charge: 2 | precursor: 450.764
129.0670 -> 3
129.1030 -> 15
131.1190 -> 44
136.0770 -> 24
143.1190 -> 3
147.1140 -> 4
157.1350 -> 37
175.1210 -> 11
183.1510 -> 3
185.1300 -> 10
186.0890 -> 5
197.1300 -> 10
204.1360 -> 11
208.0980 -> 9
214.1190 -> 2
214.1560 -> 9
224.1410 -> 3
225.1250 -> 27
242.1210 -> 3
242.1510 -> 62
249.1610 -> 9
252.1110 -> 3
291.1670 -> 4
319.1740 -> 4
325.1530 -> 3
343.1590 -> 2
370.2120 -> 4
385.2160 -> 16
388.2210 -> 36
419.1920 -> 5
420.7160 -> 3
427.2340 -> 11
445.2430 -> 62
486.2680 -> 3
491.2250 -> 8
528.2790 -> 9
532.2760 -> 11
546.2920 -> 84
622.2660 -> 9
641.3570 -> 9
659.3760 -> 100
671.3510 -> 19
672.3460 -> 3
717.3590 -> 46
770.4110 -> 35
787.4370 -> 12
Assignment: IQITGPSGK [99%]
Modifications: none
Theoretical neutral mass: 899.5076 Da
Intensity explained: 63%
Bond coverage: 8 of 8
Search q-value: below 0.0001
Assignments:
129.1030 y1-H2O
147.1140 y1
204.1360 y2
214.1190 y5-H2O^2+
214.1560 a2
224.1410 b2-H2O
225.1250 b2-NH3
242.1510 b2
291.1670 y3
370.2120 y4-H2O
385.2160 y8-H2O^2+
388.2210 y4
427.2340 y5-H2O
445.2430 y5
528.2790 y6-H2O
546.2920 y6
659.3760 y7
770.4110 y8-NH3
787.4370 y8

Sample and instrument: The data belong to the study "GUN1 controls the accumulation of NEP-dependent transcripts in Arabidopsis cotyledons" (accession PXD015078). Species of origin: Arabidopsis thaliana. The sample: strain: Col-0; genotype: wild type; material: seedlings (cotyledons); treatment: lincomycin; time: 6 days after sowing; extract: soluble protein fraction. enzyme=trypsin. Instrument = Q Exactive.